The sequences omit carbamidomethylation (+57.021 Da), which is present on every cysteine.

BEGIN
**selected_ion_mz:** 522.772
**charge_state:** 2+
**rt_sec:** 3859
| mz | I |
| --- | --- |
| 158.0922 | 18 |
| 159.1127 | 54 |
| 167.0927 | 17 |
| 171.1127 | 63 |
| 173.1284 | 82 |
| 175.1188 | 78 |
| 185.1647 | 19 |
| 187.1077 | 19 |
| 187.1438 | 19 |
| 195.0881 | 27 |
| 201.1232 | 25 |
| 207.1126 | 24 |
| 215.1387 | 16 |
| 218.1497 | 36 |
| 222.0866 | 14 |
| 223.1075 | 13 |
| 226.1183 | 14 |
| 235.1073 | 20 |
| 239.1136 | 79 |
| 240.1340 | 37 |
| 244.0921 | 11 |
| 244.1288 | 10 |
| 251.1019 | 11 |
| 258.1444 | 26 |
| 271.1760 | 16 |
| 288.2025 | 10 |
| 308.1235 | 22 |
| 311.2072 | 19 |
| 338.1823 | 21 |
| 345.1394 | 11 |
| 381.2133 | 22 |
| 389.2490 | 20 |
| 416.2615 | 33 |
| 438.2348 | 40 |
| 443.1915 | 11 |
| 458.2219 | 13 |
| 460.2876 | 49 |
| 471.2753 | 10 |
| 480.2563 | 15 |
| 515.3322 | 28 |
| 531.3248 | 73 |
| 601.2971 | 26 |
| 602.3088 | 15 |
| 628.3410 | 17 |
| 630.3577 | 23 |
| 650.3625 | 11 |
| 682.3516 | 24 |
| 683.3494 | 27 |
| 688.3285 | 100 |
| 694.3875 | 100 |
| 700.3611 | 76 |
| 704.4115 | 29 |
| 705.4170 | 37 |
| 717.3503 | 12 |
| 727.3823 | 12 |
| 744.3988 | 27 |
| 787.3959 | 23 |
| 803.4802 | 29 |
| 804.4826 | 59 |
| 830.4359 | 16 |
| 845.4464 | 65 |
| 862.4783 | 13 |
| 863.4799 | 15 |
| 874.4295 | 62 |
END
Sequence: GLSVSYGYAK
Chance of being right: 99%
Other candidates: none
Share of listed intensity explained: 25%
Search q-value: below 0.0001
Protein's organism: Ruegeria pomeroyi
Ion assignments: y6 (688.3285); b2 (171.1127); y8 (874.4295); y4 (438.2348); b3-18 (240.1340); y2 (218.1497); y5 (601.2971); b3 (258.1444); y2-17 (201.1232); y7 (787.3959); int. SYG (308.1235); y3 (381.2133)
Another precursor seems to contribute: AGDTLKNPAYAATLR, 3+, precursor 521.28. Ions: y1 (175.1188); b3 (244.0921); y2 (288.2025); b4 (345.1394); y3 (389.2490); b5 (458.2219); y4 (460.2876); y5 (531.3248); y6 (694.3875); b7 (700.3611); y8 (862.4783)

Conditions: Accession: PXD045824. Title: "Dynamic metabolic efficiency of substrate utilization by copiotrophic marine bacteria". Organisms in this study: Alteromonas macleodii and Ruegeria pomeroyi DSS-3. Recorded for this sample: strain: DSS-3; material: cells; medium: acetate. Cleavage enzyme: trypsin. Data were collected on Orbitrap Fusion.